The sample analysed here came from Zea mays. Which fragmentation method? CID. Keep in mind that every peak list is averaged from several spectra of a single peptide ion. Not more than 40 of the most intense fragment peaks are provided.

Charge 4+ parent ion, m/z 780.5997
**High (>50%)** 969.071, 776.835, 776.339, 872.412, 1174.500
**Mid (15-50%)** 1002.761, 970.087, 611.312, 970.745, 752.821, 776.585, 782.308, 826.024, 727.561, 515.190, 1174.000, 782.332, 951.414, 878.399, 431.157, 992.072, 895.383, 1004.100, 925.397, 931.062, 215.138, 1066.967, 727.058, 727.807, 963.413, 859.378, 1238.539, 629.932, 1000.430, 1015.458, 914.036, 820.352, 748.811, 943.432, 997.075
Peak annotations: 215.138 b2, 611.312 y5, 727.058 y24++++, 776.339 p-NH3++++, 776.585 p-NH3++++ isotope, 776.835 b14-NH3++, 872.412 y7, 931.062 y23+++, 951.414 y15++, 969.071 y24+++, 1002.761 y25+++, 1015.458 y16++, 1174.000 y19++, 1174.500 y19++ isotope
Proposed peptide: ITNC[+57.0215]GVQDTTQIHTHMC[+57.0215]YSNFNDIIH
P(correct): 90%
Other possibilities: none found
Theoretical neutral mass: 3118.3695 Da; Explained intensity: 48%; Bond coverage: 8 of 25